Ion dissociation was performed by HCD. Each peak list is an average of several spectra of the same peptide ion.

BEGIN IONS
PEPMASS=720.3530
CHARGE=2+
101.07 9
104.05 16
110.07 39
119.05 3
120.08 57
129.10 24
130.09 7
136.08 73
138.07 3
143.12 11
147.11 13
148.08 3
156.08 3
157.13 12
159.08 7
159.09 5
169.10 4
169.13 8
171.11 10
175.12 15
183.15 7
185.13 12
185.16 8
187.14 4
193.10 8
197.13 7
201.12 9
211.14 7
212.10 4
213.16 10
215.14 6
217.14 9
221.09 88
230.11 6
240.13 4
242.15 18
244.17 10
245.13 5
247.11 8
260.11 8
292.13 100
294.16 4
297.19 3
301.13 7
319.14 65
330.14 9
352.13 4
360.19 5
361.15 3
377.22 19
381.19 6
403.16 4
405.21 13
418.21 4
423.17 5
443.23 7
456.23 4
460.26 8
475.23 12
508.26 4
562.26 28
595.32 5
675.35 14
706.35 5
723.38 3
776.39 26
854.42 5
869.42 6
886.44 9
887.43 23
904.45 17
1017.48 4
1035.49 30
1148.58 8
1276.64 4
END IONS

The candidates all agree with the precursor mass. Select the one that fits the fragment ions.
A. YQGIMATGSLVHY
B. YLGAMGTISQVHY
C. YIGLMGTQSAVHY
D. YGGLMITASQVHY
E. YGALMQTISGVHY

E.

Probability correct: 99%
Fragment ions:
y2: 319.14
y3: 418.21
y4: 475.23
y5: 562.26
y6: 675.35
y7: 776.39
y8: 904.45
y9: 1035.49
y10: 1148.58
y12: 1276.64
b2: 221.09
b3: 292.13
b4: 405.21
y2-H2O: 301.13
y8-H2O: 886.44
y8-NH3: 887.43
y9-H2O: 1017.48
a2: 193.10
a4: 377.22
internal AL-CO: 157.13
internal AL: 185.13
internal TI-CO: 187.14
internal TI-H2O: 197.13
internal IS: 201.12
internal QT-H2O: 212.10
internal TI: 215.14
internal LM-CO: 217.14
internal QT: 230.11
internal GAL: 242.15
internal LM: 245.13
internal MQ: 260.11
internal GVH: 294.16
internal MQT: 361.15
internal SGVH: 381.19
immonium Q: 101.07
immonium M: 104.05
immonium H: 110.07
immonium Y: 136.08